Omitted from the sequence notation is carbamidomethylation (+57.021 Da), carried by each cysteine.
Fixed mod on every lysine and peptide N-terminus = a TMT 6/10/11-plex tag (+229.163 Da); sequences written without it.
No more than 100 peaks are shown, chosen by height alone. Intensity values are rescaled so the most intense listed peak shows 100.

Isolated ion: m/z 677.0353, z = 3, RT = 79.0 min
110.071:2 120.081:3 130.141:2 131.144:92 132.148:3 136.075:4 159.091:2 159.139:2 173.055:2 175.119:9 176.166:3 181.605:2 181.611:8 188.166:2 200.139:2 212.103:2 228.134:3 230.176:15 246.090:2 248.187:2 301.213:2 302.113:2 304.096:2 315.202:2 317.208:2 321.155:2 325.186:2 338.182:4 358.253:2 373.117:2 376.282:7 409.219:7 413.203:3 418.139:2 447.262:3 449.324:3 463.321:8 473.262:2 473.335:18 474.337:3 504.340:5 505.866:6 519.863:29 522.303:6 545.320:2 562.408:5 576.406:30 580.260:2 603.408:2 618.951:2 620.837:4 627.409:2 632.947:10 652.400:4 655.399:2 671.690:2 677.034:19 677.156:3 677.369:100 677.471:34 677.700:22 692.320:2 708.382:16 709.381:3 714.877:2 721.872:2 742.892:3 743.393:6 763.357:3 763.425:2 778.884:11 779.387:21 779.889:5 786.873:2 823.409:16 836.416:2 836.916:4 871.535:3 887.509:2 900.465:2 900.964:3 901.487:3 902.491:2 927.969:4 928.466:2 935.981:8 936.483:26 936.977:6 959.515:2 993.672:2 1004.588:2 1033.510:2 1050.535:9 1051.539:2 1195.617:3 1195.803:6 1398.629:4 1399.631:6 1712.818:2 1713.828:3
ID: no peptide assigned
Precursor neutral mass: 2028.084 Da

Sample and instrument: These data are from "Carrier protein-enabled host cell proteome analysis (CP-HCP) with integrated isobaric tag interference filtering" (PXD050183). The origin of the sample is Escherichia coli. Conditions of this sample: strain: DH5-alpha; material: cell lysate digest; medium: LB broth. Proteins were proteolysed with trypsin. MS/MS on Orbitrap Fusion, fragmentation by HCD.